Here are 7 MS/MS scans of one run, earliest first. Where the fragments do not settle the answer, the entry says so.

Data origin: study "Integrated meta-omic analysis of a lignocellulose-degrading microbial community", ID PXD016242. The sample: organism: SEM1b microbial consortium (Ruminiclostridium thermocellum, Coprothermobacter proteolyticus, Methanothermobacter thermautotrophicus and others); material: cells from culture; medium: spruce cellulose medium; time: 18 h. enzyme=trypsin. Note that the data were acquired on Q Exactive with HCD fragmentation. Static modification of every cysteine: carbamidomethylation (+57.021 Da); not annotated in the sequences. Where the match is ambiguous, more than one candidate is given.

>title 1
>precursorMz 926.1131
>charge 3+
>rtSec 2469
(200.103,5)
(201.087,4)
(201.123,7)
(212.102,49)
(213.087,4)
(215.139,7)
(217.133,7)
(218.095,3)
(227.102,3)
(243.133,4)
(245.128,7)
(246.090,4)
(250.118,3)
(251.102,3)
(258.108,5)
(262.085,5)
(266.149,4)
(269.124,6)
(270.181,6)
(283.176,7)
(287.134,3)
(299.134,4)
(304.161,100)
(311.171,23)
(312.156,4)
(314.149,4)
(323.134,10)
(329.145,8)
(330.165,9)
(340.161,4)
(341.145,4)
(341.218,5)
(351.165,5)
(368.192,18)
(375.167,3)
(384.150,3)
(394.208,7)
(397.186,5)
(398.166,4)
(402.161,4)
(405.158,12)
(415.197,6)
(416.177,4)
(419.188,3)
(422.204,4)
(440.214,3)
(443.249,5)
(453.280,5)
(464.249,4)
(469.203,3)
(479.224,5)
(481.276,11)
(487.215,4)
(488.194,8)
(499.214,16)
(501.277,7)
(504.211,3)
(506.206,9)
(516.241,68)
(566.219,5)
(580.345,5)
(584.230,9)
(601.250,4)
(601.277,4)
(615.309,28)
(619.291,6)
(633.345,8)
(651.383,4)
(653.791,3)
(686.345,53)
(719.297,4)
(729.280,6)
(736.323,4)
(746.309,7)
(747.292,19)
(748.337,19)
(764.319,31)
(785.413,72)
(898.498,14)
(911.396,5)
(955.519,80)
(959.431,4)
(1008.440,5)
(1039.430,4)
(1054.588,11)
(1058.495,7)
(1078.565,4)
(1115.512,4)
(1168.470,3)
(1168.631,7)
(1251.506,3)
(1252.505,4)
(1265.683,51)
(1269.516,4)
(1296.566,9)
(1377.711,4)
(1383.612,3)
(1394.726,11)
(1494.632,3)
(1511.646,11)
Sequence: AGAESANYPFCTIEPNVGIVAVPDER
Certainty: 0.99
Formula: C121H186N32O41S
Bond coverage: 21 of 25
Organism: Acetivibrio thermocellus
Peak annotations: 304.161 = y2; 419.188 = y3; 516.241 = y4; 615.309 = y5; 686.345 = y6; 785.413 = y7; 898.498 = y8; 955.519 = y9; 1054.588 = y10; 1168.631 = y11; 1265.683 = y12; 633.345 = y12^2; 1394.726 = y13; 200.103 = b3; 329.145 = b4; 416.177 = b5; 487.215 = b6; 601.250 = b7; 764.319 = b8; 1008.440 = b10; 1168.470 = b11; 1269.516 = b12; 1511.646 = b14; 287.134 = y2-NH3; 402.161 = y3-NH3; 499.214 = y4-NH3; 398.166 = b5-H2O; 469.203 = b6-H2O; 584.230 = b7-NH3; 746.309 = b8-H2O; 747.292 = b8-NH3; 1251.506 = b12-H2O; 736.323 = a8; 201.087 = internal AE; 212.102 = internal PN; 213.087 = internal PD; 215.139 = internal TI; 217.133 = internal PF-CO; 227.102 = internal EP; 243.133 = internal IE; 245.128 = internal PF; 258.108 = internal GAE; 262.085 = internal CT; 270.181 = internal VGI; 311.171 = internal PNV; 312.156 = internal VPD; 323.134 = internal EPN-H2O; 341.145 = internal EPN; 341.218 = internal GIVA; 368.192 = internal PNVG; 375.167 = internal NYP; 405.158 = internal PFC; 440.214 = internal EPNV; 481.276 = internal PNVGI; 504.211 = internal CTIE; 506.206 = internal PFCT; 580.345 = internal PNVGIV; 619.291 = internal PFCTI; 748.337 = internal PFCTIE; 1252.505 = b12-H2O isotope

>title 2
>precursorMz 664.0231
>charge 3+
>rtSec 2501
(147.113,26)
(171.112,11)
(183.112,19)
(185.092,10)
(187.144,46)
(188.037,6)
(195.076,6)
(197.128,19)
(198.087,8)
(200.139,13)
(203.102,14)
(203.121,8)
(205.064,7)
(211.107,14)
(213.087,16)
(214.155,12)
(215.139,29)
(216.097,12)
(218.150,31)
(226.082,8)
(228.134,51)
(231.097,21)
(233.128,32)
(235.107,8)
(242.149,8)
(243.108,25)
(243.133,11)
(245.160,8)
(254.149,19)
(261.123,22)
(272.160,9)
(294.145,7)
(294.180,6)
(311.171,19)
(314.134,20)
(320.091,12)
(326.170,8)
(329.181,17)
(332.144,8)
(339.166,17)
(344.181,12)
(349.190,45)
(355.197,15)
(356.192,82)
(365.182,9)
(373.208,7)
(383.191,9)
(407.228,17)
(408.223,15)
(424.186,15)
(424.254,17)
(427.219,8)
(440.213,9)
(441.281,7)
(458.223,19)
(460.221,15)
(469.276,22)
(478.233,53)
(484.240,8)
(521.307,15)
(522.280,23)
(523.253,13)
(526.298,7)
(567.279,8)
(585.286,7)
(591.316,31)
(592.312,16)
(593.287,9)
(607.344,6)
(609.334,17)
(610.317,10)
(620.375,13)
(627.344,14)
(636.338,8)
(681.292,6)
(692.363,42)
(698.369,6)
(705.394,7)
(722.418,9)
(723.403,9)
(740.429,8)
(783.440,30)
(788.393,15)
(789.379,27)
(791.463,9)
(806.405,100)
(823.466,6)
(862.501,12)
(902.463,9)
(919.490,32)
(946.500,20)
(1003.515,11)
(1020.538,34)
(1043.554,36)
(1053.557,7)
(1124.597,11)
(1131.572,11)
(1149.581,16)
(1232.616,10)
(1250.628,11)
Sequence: LNQIGTLTETLNTIEMAK
Certainty: 0.99
Formula: C85H148N22O30S
Bond coverage: 16 of 17
Organism: Tepidimicrobium xylanilyticum
Peak annotations: 147.113 = y1; 218.150 = y2; 349.190 = y3; 478.233 = y4; 591.316 = y5; 692.363 = y6; 806.405 = y7; 919.490 = y8; 1020.538 = y9; 1149.581 = y10; 1250.628 = y11; 228.134 = b2; 356.192 = b3; 469.276 = b4; 526.298 = b5; 627.344 = b6; 740.429 = b7; 460.221 = y4-H2O; 788.393 = y7-H2O; 789.379 = y7-NH3; 902.463 = y8-NH3; 1003.515 = y9-NH3; 1131.572 = y10-H2O; 1232.616 = y11-H2O; 211.107 = b2-NH3; 339.166 = b3-NH3; 609.334 = b6-H2O; 610.317 = b6-NH3; 722.418 = b7-H2O; 723.403 = b7-NH3; 823.466 = b8-H2O; 1053.557 = b10-H2O; 200.139 = a2; 441.281 = a4; 187.144 = internal TL-CO; 197.128 = internal TL-H2O; 198.087 = internal NT-H2O; 203.102 = internal TE-CO; 213.087 = internal TE-H2O; 214.155 = internal QI-CO; 215.139 = internal TL; 216.097 = internal NT; 231.097 = internal TE; 242.149 = internal QI; 243.108 = internal NQ; 243.133 = internal IE; 254.149 = internal IGT-H2O; 272.160 = internal IGT; 311.171 = internal TLN-H2O; 314.134 = internal TET-H2O; 326.170 = internal LTE-H2O; 329.181 = internal TLN; 332.144 = internal TET; 344.181 = internal LTE; 373.208 = internal GTLT; 458.223 = internal ETLN
Probably co-isolated: LGIPYYVLNFK [z=2] - 171.112 = b2; 294.180 = y2; 408.223 = y3; 521.307 = y4; 620.375 = y5; 783.440 = y6; 946.500 = y7; 1043.554 = y8

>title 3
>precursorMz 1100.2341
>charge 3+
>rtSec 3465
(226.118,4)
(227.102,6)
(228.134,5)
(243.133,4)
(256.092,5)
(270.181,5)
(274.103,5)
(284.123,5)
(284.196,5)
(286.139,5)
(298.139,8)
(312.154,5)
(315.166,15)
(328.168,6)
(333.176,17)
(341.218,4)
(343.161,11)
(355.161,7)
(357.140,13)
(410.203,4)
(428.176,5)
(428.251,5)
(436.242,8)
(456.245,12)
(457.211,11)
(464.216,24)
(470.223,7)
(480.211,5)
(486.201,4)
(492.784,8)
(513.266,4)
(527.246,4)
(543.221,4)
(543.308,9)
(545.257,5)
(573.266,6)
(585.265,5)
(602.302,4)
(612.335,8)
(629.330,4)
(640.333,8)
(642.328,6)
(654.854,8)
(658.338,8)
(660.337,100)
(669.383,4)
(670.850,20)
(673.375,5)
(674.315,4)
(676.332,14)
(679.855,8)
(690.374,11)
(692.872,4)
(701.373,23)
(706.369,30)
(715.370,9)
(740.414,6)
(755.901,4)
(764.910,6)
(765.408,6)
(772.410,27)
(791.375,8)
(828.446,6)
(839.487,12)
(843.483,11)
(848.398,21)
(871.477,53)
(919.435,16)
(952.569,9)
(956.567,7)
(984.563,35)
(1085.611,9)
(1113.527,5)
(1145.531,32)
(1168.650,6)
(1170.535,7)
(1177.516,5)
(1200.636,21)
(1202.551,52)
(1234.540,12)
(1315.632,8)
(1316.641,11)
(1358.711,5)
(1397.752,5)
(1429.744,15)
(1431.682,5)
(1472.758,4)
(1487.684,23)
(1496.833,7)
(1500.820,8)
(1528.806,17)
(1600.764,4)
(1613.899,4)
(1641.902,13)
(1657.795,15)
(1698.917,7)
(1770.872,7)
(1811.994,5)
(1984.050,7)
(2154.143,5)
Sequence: RWNLVAVITDGTAVLGLGDIGPEAGM(ox)PVM(ox)EGK
Certainty: 0.90
Formula: C144H236N38O46S2
Bond coverage: 13 of 31
Organism: Acetivibrio thermocellus
Peak annotations: 333.176 = y3; 480.211 = y4; 676.332 = y6; 1177.516 = y11; 1234.540 = y12; 674.315 = y13^2; 669.383 = b5; 740.414 = b6; 839.487 = b7; 952.569 = b8; 1168.650 = b10; 1397.752 = b13; 1496.833 = b14; 315.166 = y3-H2O; 612.335 = y6-CH4SO; 1113.527 = y11-CH4SO; 1170.535 = y12-CH4SO; 654.854 = b12-H2O^2; 690.374 = b13-H2O^2

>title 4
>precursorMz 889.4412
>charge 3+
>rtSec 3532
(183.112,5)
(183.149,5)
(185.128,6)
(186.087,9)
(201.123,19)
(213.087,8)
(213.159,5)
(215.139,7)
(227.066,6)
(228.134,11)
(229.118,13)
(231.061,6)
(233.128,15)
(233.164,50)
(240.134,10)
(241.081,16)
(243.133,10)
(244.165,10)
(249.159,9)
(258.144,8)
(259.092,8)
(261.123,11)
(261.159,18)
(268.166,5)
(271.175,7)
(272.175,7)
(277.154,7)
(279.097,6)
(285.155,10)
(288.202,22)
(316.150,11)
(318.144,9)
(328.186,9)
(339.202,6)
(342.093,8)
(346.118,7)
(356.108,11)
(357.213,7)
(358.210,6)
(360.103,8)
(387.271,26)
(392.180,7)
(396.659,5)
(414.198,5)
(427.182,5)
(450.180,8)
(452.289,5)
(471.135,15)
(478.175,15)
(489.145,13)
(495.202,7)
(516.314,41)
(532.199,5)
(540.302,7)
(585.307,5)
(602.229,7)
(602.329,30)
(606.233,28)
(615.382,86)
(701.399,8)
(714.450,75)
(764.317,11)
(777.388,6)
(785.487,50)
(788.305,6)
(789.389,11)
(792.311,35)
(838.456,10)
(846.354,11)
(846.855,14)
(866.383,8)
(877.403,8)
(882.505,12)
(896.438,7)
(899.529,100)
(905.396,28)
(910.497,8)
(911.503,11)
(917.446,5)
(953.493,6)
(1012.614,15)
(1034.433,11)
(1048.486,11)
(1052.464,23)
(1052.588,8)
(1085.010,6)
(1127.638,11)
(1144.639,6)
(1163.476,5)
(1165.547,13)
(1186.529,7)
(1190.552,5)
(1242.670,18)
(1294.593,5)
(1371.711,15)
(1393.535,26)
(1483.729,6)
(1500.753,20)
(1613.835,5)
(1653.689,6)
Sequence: unidentified

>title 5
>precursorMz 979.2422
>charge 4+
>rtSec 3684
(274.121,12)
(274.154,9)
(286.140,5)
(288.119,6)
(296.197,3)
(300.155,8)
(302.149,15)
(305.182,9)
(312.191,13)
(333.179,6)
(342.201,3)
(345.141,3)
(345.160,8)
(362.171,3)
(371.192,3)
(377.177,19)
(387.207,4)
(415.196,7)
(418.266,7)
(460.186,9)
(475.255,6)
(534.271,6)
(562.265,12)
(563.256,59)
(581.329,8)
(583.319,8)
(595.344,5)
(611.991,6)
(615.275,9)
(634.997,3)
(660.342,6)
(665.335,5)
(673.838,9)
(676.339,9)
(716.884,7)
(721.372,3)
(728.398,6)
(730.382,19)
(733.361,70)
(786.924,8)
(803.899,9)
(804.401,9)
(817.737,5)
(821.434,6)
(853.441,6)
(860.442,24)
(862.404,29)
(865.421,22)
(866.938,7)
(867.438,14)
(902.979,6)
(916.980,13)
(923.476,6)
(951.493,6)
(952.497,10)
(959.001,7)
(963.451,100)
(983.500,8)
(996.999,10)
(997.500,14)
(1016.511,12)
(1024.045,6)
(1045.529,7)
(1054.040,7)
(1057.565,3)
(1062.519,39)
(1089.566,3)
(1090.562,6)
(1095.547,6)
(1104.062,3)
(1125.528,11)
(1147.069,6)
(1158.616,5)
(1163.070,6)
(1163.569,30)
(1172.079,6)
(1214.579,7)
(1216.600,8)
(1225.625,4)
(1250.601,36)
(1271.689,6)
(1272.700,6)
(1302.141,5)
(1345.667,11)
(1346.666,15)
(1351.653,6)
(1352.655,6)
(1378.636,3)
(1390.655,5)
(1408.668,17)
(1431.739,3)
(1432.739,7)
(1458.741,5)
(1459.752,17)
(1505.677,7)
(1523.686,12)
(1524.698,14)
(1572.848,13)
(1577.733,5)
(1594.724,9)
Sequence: TLPYPGFPTDLHPPTSVLLCLADGTSTVTEGIWDSR
Certainty: 0.90
Formula: C176H269N43O56S
Bond coverage: 17 of 35
Organism: Acetivibrio thermocellus
Peak annotations: 377.177 = y3; 563.256 = y4; 676.339 = y5; 733.361 = y6; 862.404 = y7; 963.451 = y8; 1062.519 = y9; 1163.569 = y10; 1250.601 = y11; 1351.653 = y12; 1408.668 = y13; 1523.686 = y14; 1594.724 = y15; 312.191 = b3; 475.255 = b4; 1024.045 = b19^2; 1104.062 = b20^2; 1390.655 = y13-H2O; 1505.677 = y14-H2O; 274.121 = internal LC; 286.140 = internal PTS; 288.119 = internal TEG; 300.155 = internal LAD; 302.149 = internal PGF; 345.141 = internal ADGT; 345.160 = internal CLA; 387.207 = internal LLC; 415.196 = internal IWD; 460.186 = internal CLAD; 562.265 = internal PYPGF; 595.344 = internal PPTSVL; 615.275 = internal PGFPTD; 1352.655 = y12 isotope; 1524.698 = y14 isotope

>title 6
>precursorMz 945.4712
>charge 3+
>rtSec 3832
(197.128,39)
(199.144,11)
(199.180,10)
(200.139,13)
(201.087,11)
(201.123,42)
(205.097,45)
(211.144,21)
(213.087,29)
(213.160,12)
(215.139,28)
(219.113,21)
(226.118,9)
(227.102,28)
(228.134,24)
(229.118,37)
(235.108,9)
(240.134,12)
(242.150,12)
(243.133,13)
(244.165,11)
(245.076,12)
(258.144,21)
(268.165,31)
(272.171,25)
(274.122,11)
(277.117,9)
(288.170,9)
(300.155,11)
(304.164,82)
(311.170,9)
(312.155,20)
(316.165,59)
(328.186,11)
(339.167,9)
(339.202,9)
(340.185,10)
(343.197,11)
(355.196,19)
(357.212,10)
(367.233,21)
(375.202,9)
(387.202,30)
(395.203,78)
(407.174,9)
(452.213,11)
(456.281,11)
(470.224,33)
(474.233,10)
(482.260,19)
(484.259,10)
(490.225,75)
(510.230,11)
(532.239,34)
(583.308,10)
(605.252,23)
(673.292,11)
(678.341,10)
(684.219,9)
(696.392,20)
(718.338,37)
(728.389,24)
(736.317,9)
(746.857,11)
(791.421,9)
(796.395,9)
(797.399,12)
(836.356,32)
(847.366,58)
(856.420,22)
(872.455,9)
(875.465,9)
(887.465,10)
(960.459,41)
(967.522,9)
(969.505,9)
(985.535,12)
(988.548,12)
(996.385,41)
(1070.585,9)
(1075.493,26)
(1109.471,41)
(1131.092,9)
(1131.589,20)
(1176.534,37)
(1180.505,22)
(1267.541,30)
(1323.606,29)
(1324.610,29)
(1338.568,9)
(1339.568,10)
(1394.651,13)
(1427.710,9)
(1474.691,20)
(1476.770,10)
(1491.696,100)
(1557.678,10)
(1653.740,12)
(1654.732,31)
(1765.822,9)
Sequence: GFVAPSGIDLICIPAFTDIEIDGEER
Certainty: 0.99
Formula: C126H196N30O42S
Bond coverage: 14 of 25
Organism: Tepidimicrobium xylanilyticum
Peak annotations: 490.225 = y4; 605.252 = y5; 718.338 = y6; 847.366 = y7; 960.459 = y8; 1075.493 = y9; 1176.534 = y10; 1323.606 = y11; 1394.651 = y12; 1491.696 = y13; 205.097 = b2; 304.164 = b3; 375.202 = b4; 1070.585 = b11; 240.134 = internal SGI-H2O; 258.144 = internal SGI; 268.165 = internal VAP; 316.165 = internal PAF; 355.196 = internal VAPS; 470.224 = internal PSGID; 484.259 = internal ICIP; 532.239 = internal PAFTD; 583.308 = internal PSGIDL; 1324.610 = y11 isotope

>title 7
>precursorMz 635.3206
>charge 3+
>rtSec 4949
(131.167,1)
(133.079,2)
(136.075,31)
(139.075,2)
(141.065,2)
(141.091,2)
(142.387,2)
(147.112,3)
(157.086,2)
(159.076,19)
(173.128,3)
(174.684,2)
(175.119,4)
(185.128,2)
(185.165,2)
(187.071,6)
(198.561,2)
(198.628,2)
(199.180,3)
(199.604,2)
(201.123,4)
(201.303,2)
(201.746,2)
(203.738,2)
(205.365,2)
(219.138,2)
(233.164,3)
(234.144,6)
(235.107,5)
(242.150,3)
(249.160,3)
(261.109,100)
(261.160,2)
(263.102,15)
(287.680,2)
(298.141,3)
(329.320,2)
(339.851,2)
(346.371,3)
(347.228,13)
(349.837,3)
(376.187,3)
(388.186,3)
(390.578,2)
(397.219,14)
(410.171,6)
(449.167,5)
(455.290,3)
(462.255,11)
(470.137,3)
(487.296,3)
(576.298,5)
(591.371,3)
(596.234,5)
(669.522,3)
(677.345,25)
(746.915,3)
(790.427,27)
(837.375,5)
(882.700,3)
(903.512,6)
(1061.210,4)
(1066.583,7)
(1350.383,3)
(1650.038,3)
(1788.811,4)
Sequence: unidentified